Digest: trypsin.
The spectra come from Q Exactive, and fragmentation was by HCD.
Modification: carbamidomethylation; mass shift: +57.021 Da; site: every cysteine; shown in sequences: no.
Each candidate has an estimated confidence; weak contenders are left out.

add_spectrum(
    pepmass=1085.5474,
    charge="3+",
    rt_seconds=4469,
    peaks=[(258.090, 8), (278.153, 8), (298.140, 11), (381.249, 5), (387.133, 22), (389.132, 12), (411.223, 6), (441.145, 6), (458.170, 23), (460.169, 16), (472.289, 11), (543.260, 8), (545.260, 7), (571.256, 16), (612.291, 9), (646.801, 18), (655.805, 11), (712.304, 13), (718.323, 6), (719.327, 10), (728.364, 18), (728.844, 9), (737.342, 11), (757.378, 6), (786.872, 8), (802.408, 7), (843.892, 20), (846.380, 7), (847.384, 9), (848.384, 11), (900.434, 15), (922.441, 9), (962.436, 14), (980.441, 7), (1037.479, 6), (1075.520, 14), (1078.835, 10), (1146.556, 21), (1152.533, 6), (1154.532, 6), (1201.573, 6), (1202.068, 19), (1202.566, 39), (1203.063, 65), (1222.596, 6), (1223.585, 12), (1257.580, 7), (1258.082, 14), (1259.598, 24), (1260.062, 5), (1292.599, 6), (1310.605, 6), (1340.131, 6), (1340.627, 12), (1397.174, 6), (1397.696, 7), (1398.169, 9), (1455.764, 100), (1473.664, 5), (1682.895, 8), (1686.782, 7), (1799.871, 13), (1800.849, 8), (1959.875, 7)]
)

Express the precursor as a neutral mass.
By the relation M = (m/z − 1.00728) × 3, M is 3253.620 Da.

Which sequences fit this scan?
PSFDHQPITEASYVNIPVIALCNTDSPLR
Confidence: confident, 99%

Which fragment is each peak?
472.289: y4+, 802.408: y7+, 962.436: y8+, 1075.520: y9+, 1146.556: y10+, 1455.764: y13+, 1682.895: y15+, 712.304: b6+, 922.441: b8+, 1152.533: b10+, 612.291: b11++, 1310.605: b12+, 655.805: b12++, 1473.664: b13+, 737.342: b13++, 786.872: b14++, 1686.782: b15+, 843.892: b15++, 1799.871: b16+, 900.434: b16++, 1292.599: b12-H2O+, 646.801: b12-H2O++, 381.249: internal PVIA

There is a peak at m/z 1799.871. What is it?
Identity of m/z 1799.871: b16+ - the first 16 residues (PSFDHQPITEASYVNI), charge 1+.

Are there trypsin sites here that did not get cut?
Missed sites: 0.

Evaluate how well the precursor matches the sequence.
Theory gives m/z 1085.5432; the error is then +3.9 ppm.